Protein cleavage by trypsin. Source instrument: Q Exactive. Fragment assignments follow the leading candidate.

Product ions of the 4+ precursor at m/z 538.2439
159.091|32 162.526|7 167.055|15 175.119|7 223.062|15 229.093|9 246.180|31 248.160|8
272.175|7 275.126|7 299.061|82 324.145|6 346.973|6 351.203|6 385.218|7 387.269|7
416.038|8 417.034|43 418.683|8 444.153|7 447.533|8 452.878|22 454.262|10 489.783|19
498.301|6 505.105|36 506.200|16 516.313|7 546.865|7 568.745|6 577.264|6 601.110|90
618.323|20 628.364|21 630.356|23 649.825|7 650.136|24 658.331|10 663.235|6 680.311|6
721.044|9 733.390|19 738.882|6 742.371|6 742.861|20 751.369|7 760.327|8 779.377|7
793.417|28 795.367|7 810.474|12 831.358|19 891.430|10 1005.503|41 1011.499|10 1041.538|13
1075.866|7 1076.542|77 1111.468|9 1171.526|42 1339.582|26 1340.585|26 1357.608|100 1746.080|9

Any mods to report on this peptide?
Yes, the peptide carries carbamidomethylation on C9.

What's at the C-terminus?
K (lysine).

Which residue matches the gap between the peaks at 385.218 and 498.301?
For a gap of 113.083, the match is leucine or isoleucine (L/I), with residue mass 113.084.

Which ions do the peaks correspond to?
{"159.091": "W immonium", "229.093": "b2", "248.160": "y2", "385.218": "y3", "498.301": "y4", "506.200": "b4", "577.264": "y9-18^2+", "663.235": "b6-17", "1011.499": "y8", "1171.526": "y9", "1340.585": "y10-17", "1357.608": "y10"}

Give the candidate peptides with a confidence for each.
NNNYSSIWC(+57.02)NDHFIHTK - 99%

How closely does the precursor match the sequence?
Theoretical m/z 538.2432; mass error +1.4 ppm.

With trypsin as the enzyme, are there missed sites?
Count: 0.

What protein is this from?
Pre-mRNA-splicing factor ATP-dependent RNA helicase PRP16 (LOC113051842, A0A6P6KJN0, Carassius auratus), residues 1049 to 1065; it is shared, with other genes numbering 1.

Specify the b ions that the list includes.
b2 and b4.